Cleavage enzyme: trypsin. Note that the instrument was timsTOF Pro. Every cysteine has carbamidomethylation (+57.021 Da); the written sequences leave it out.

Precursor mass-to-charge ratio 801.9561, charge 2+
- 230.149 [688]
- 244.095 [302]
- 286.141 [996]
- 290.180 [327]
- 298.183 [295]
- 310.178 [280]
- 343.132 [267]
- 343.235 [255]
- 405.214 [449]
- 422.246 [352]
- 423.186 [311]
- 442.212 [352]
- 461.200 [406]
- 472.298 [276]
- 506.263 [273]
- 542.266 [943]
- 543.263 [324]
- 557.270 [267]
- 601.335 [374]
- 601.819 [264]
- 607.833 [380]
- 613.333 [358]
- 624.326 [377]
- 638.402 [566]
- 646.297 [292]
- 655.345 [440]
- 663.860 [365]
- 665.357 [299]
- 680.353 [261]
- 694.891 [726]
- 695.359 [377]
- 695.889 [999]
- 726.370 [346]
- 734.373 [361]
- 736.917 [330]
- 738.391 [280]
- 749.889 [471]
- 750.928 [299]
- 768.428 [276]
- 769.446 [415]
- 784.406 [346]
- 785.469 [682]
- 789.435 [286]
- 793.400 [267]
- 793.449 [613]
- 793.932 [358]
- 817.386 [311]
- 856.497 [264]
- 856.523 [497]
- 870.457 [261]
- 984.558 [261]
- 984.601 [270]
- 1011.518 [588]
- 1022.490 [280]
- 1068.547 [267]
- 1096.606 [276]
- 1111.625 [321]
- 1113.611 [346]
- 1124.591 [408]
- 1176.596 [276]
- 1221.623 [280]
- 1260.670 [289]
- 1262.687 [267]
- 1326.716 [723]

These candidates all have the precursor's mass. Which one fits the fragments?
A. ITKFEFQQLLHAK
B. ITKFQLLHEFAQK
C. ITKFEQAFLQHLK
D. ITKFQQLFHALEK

C
Matching the b and y ions to the spectrum gives 5 for A, 4 for B, 8 for C and 5 for D.

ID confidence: firm
Fragment ions: 694.891 y11++, 785.469 y6, 793.449 p-NH3++, 638.402 y5, 601.335 b5-H2O, 1113.611 y9, 1260.670 y10, 472.298 b4-H2O, 768.428 y6-NH3, 856.497 y7, 984.558 y8, 343.235 b3